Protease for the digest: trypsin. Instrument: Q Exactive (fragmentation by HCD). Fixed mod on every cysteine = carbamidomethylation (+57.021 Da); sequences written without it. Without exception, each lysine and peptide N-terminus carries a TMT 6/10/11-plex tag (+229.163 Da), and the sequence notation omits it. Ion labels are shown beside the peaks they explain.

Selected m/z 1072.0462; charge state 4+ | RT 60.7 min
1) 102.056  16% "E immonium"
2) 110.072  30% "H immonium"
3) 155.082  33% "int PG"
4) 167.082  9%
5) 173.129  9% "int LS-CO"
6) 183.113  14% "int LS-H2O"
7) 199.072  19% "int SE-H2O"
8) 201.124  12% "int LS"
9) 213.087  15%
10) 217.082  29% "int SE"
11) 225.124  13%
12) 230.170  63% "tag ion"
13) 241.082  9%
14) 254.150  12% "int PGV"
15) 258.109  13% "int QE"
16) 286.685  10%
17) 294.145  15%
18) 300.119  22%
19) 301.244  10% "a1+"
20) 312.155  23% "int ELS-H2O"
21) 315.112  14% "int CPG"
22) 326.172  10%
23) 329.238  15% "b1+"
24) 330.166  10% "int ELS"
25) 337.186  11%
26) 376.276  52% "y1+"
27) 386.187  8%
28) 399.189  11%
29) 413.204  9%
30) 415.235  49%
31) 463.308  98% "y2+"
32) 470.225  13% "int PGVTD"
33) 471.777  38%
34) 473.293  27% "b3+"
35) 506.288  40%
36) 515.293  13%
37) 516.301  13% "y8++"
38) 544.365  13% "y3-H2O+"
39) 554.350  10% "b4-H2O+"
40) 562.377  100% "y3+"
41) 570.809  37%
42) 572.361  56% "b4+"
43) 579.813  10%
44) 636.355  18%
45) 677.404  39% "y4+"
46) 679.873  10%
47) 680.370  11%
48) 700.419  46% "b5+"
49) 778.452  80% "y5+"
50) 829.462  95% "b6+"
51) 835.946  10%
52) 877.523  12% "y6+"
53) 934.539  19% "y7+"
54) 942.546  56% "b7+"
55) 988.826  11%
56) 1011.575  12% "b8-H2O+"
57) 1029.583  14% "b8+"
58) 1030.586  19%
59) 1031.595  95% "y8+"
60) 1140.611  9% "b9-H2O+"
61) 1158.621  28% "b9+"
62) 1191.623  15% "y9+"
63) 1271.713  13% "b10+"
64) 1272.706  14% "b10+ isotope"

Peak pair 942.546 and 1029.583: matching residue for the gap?
A gap of 87.037 fits serine (S), residue mass 87.032.

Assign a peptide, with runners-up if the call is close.
VGSVQELSELSETVLETLHDAM[+15.9949]HETLCPGVTDVSK
P(correct): 98%

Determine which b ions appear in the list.
b1, b3, b4, b5, b6, b7, b8, b9 and b10.